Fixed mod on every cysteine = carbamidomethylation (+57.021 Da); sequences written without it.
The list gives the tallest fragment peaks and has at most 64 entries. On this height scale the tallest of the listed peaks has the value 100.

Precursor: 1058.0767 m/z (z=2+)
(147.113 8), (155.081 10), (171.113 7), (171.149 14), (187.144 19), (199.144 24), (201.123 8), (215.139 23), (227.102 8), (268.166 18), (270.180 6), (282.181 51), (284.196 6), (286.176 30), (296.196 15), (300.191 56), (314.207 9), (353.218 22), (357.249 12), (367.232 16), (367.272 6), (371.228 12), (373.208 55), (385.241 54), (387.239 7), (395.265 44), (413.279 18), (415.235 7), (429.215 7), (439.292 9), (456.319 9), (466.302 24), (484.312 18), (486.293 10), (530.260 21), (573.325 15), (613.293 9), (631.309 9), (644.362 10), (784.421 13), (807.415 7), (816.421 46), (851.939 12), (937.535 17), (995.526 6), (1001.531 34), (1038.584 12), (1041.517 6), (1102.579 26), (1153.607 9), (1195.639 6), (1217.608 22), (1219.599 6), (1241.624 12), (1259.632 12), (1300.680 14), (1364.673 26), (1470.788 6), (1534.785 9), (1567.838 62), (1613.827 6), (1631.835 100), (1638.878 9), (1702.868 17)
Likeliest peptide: VVTIAPGLFDTPM[+15.9949]LASLPEK (very high)
Modified residues: oxidation on M13; Molecular formula: C97H159N21O29S; Precursor mass error: +2.6 ppm; Backbone bonds with an ion: 14 of 19; Organism: Nasonia vitripennis; Order not shown by the fragments: G7-L8, P12-L14, P18-E19
Fragment assignments: 147.113 is y1, 155.081 is int PG, 171.113 is int GL, 171.149 is a2, 187.144 is int TI-CO, 199.144 is b2, 201.123 is int VT, 215.139 is int TI, 227.102 is int PE, 268.166 is int PGL, 282.181 is b3-H2O, 286.176 is int TIA, 296.196 is int VTI-H2O, 300.191 is b3, 314.207 is int VTI, 373.208 is y3, 395.265 is b4-H2O, 413.279 is b4, 415.235 is int PGLF, 429.215 is int PM[+15.9949]LA, 456.319 is a5, 466.302 is b5-H2O, 484.312 is b5, 486.293 is y4, 530.260 is int PGLFD, 573.325 is y5, 631.309 is int PGLFDT, 644.362 is y6, 784.421 is y15-CH4SO++, 807.415 is y15-H2O++, 816.421 is y15++, 851.939 is y16++, 937.535 is y9-CH4SO, 1001.531 is y9, 1038.584 is y10-CH4SO, 1102.579 is y10, 1153.607 is y11-CH4SO, 1217.608 is y11, 1300.680 is y12-CH4SO, 1364.673 is y12, 1470.788 is y14-CH4SO, 1534.785 is y14, 1567.838 is y15-CH4SO, 1613.827 is y15-H2O, 1631.835 is y15, 1638.878 is y16-CH4SO, 1702.868 is y16

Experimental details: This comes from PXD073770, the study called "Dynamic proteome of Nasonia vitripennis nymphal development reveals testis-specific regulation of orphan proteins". Organism: Nasonia vitripennis. Protease for the digest: trypsin. The peptides were measured on Q Exactive HF.